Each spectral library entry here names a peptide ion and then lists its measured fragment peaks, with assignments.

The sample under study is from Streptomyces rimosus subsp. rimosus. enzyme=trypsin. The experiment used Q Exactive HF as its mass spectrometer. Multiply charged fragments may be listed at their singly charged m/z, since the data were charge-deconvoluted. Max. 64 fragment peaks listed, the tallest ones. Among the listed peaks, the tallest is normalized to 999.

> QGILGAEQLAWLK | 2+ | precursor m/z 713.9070
101.07	266	a1
102.06	115	E immonium
110.07	321	?
120.08	329	?
129.10	257	y1-H2O
130.07	99	?
130.09	144	y1-NH3
136.08	319	?
143.12	246	int. GI-CO
147.11	301	y1
158.09	123	a2
159.09	429	W immonium
168.08	249	b2-H2O
169.13	95	?
171.11	313	int. GI
173.09	113	?
173.13	124	?
175.12	408	?
183.15	104	?
185.17	131	?
186.09	625	b2
197.13	162	?
199.18	97	?
201.12	201	?
212.10	121	?
213.16	109	?
215.14	118	?
228.13	96	?
229.12	109	?
242.15	122	int. QL
254.15	271	?
260.20	247	y2
263.14	145	?
271.18	103	a3
272.17	115	?
281.16	134	b3-H2O
282.14	386	b3-NH3
299.17	959	b3
371.20	109	int. EQL
446.28	423	y3
452.25	183	b5-NH3
517.32	250	y4
570.29	134	?
630.40	151	y5
756.36	121	?
758.46	121	y6
760.38	157	?
779.40	124	b8-H2O
829.43	132	?
869.45	160	?
887.50	156	y7
892.47	196	?
958.54	165	y8
963.53	196	b10-H2O
1015.56	999	y9
1027.54	132	?
1056.52	240	?
1128.64	531	y10
1149.61	107	b11-H2O
1408.80	396	?
1413.75	194	?
1810.87	148	?
1855.95	99	?
2013.03	119	?
Posterior probability: 99%

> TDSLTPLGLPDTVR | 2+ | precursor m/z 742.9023
110.07	35	?
120.08	25	?
129.10	13	?
136.08	27	?
143.12	12	int. LG-CO
155.08	15	?
159.09	19	?
171.11	19	int. LG
171.15	13	?
173.13	38	int. SL-CO
175.12	52	y1
183.15	30	int. PL-CO
185.09	14	?
185.17	13	?
189.09	15	a2
197.13	12	int. LT-H2O
201.12	41	int. SL
203.07	12	int. DS
211.14	18	int. PL
215.14	27	int. LT
217.08	89	b2
256.16	14	?
268.17	29	int. PLG
284.16	32	int. SLT-H2O
286.10	120	b3-H2O
298.14	23	?
300.12	16	?
302.17	47	int. SLT
304.11	130	b3
318.13	13	?
342.13	18	?
353.26	17	?
360.14	17	?
371.19	40	?
375.24	70	y3
381.18	12	?
381.25	17	int. PLGL
387.15	28	?
389.21	21	a4
399.19	63	b4-H2O
405.16	18	?
417.20	33	b4
472.24	15	?
473.23	15	?
482.23	35	?
490.26	17	a5
500.24	46	b5-H2O
518.25	43	b5
527.29	12	?
570.29	28	y5-NH3
587.32	157	y5
700.40	32	y6
757.42	166	y7
870.51	69	y8
942.49	29	?
949.55	15	y9-H2O
950.55	23	?
967.56	999	y9
1024.59	32	?
1050.61	13	y10-H2O
1053.53	12	?
1068.61	161	y10
1181.70	13	y11
1268.73	17	y12
Posterior probability: 99%

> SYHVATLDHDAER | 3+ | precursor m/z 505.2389
110.07	999	H immonium
112.09	40	R-NH3 immonium
115.09	31	?
116.07	30	?
120.08	34	?
128.10	45	?
129.10	180	?
130.09	46	?
136.08	118	Y immonium
138.07	46	?
143.12	92	int. VA-CO
147.11	133	?
154.05	47	?
158.09	42	y1-NH3
166.06	30	?
169.13	34	?
171.11	48	int. VA
173.09	41	int. AT
173.13	110	?
175.12	340	y1
187.14	28	?
201.12	33	?
209.11	36	?
209.14	198	int. HV-CO
223.11	213	a2
237.14	135	int. HV
240.10	37	?
244.17	53	?
245.08	35	?
246.16	47	?
246.18	44	?
251.15	51	?
253.09	39	int. DH
261.20	51	?
262.15	59	?
274.19	50	?
294.18	31	?
370.16	121	b3-H2O
371.66	33	y6²⁺
375.20	145	y3
387.27	28	?
388.16	167	b3
419.00	60	?
442.28	72	?
478.24	60	?
478.73	62	y8²⁺
487.24	35	?
488.24	50	?
490.23	186	y4
497.29	39	?
627.29	325	y5
637.33	36	?
658.84	32	?
742.31	127	y6
776.36	63	?
855.40	62	y7
855.40	55	?
956.45	32	y8
1027.48	249	y9
1120.56	66	?
1126.56	68	y10
1245.61	34	y11-H2O
1263.61	207	y11
1313.59	31	?
Posterior probability: 99%

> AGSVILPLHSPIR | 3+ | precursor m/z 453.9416
101.07	91	a2
102.06	33	?
110.07	307	H immonium
120.08	130	?
129.07	118	b2
129.10	102	?
130.09	32	?
136.08	413	?
141.10	95	?
147.11	41	?
158.09	27	y1-NH3
159.09	29	?
159.11	136	int. SV-CO
169.10	33	int. SV-H2O
169.13	37	?
171.15	29	?
173.13	34	?
175.12	309	y1
183.11	31	?
183.15	128	int. LP-CO
185.13	28	?
185.17	111	int. VI-CO
187.11	79	int. SV
197.13	40	?
198.09	56	b3-H2O
198.12	36	?
199.18	150	int. IL-CO
201.12	28	?
204.14	53	?
211.14	67	int. LP
213.16	79	int. VI
216.10	61	b3
226.12	83	int. GSV-H2O
227.18	79	int. IL
243.13	51	?
244.13	31	int. GSV
249.16	236	?
251.12	52	?
269.16	65	?
275.17	62	?
277.16	41	?
297.16	39	b4-H2O
300.19	48	int. SVI
356.22	60	?
385.26	67	y3
388.26	61	?
418.19	26	?
426.32	42	?
435.24	28	int. PLHS
436.20	35	?
472.29	180	y4
517.30	72	?
523.33	29	y9²⁺
591.34	66	y5-H2O
609.35	399	y5
621.34	28	?
630.38	222	?
693.38	65	?
722.43	123	y6
732.42	31	?
743.47	32	?
801.48	83	y7-H2O
819.49	999	y7
932.57	201	y8
Posterior probability: 99%

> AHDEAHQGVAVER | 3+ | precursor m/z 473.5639
101.07	102	Q immonium
102.05	29	E immonium
110.07	533	H immonium
112.09	38	R-NH3 immonium
129.10	187	?
130.09	41	?
133.06	56	?
136.09	40	?
147.11	57	?
158.09	55	y1-NH3
166.06	63	?
171.08	81	?
175.12	275	y1
181.11	102	a2
191.08	33	?
192.08	89	?
209.10	209	b2
227.07	29	?
228.13	51	int. GVA
244.09	115	?
246.16	153	?
287.14	35	y2-NH3
343.21	46	?
344.21	66	?
403.23	37	y3
423.68	50	b8²⁺
425.18	29	a4
442.26	29	?
443.24	38	?
453.17	88	b4
455.24	41	?
458.19	62	?
459.23	65	?
470.20	29	?
488.28	59	?
524.21	73	b5
562.23	47	?
573.34	55	y5
587.34	53	?
588.34	67	?
630.36	313	y6
633.27	64	a6
661.27	44	b6
672.33	29	?
674.34	37	?
678.30	50	?
700.32	107	?
701.43	60	?
740.40	99	y7-H2O
741.39	60	y7-NH3
758.41	137	y7
775.31	44	?
789.33	32	b7
808.36	33	?
812.45	46	?
818.40	70	?
860.44	48	?
895.48	53	y8
928.46	104	?
945.48	999	?
1193.55	29	y11-NH3
1210.58	75	y11
1330.60	72	y12-NH3
1347.64	45	y12
Posterior probability: 99%